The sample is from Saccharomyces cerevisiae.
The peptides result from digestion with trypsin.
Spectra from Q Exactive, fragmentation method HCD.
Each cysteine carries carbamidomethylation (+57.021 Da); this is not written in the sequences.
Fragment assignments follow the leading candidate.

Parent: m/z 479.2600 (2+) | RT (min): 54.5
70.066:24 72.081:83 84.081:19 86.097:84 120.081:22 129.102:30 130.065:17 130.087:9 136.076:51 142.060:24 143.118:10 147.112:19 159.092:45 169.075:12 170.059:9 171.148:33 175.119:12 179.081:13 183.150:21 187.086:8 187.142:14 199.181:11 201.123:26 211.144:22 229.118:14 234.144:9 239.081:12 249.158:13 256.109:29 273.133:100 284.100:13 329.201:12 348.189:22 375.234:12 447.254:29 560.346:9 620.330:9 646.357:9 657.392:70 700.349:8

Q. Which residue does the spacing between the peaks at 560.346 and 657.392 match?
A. A residue mass of 97.053, that of proline (P), matches the observed gap of 97.046.

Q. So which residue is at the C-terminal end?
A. Lysine, written K.

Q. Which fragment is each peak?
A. 147.112 (y1); 234.144 (y2); 348.189 (y3); 447.254 (y4); 560.346 (y5); 657.392 (y6); 329.201 (y6++); 129.102 (y1-H2O); 130.087 (y1-NH3); 284.100 (b2-NH3); 273.133 (a2); 183.150 (internal PI-CO); 211.144 (internal PI); 70.066 (imm P); 72.081 (imm V); 84.081 (imm K-NH3); 86.097 (imm L/I); 159.092 (imm W)

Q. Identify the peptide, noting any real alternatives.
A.
  NWPIVNSK | 0.98